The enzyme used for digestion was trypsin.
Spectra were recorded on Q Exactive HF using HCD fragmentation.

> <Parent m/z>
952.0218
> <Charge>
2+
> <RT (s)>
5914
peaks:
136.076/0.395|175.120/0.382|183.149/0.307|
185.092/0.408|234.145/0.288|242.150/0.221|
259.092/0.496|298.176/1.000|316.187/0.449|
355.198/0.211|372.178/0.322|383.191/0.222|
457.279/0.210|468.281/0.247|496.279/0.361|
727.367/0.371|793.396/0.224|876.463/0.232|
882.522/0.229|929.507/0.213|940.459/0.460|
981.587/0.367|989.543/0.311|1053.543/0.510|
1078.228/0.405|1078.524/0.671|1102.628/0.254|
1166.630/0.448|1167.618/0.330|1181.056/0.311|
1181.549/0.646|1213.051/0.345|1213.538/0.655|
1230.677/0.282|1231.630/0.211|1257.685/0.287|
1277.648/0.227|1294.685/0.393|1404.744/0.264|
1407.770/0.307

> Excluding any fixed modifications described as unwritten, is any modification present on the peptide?
Yes, namely oxidation on M11.

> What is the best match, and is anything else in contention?
LDGPILQILFM[Oxidation]NNAISK [near certain]

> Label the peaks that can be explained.
1053.543: y9+ | 940.459: y8+ | 1166.630: y10+ | 1294.685: y11+ | 496.279: b5+ | 989.543: y9-CH4SO+ | 1407.770: y12+ | 234.145: y2+ | 1257.685: b11+ | 1102.628: y10-CH4SO+ | 468.281: a5+ | 876.463: y8-CH4SO+ | 1277.648: y11-NH3+ | 793.396: y7+ | 383.191: b4+ | 355.198: a4+

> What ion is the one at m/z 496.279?
m/z 496.279: b5+, the first 5 residues (LDGPI), charge 1+.